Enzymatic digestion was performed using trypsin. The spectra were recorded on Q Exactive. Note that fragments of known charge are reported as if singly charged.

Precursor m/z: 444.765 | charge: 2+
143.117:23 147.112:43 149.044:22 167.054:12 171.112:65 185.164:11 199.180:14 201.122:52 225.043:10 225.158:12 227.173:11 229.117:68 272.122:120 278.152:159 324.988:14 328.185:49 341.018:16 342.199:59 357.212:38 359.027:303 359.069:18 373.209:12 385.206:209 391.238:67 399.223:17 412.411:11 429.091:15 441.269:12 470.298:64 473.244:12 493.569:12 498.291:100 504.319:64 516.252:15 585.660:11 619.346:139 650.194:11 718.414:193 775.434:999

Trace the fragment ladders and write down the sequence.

With m/z 444.765 and charge 2+, the precursor has a neutral mass of 887.515 Da.

y series, read from the C-terminus, beginning at water plus a proton (19.018):
y1 147.112: +128.094 = K
y2 278.152: +131.040 = M
y3 391.238: +113.086 = L/I
y4 504.319: +113.081 = L/I
y5 619.346: +115.027 = D
y6 718.414: +99.068 = V
y7 775.434: +57.020 = G
Interval from the last y ion to the full peptide (MH+): 113.09 = L/I

Here is the b series, read from the N-terminus and starting from a proton (1.007):
b2 171.112: +170.105 = maybe A + V, or G + L/I; order not shown
b4 385.206: +214.094 = maybe D + V; order not shown
b5 498.291: +113.085 = L/I
MH+ minus water minus the last b ion: 372.22 = residues not identified by this step

Calculated mass 887.515 Da; matched peptide IGVDLIMK. Telling L from I takes more than these masses.

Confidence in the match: confident
Assignments: {"775.434": "y7", "385.206": "b4", "718.414": "y6", "278.152": "y2", "619.346": "y5", "272.122": "internal GVD", "498.291": "b5", "229.117": "internal DL", "391.238": "y3", "171.112": "b2", "504.319": "y4", "470.298": "a5", "342.199": "internal DLI", "201.122": "internal DL-CO", "328.185": "internal VDL", "147.112": "y1", "357.212": "a4", "143.117": "a2", "199.180": "internal LI-CO", "473.244": "internal DLIM", "441.269": "internal VDLI", "227.173": "internal LI"}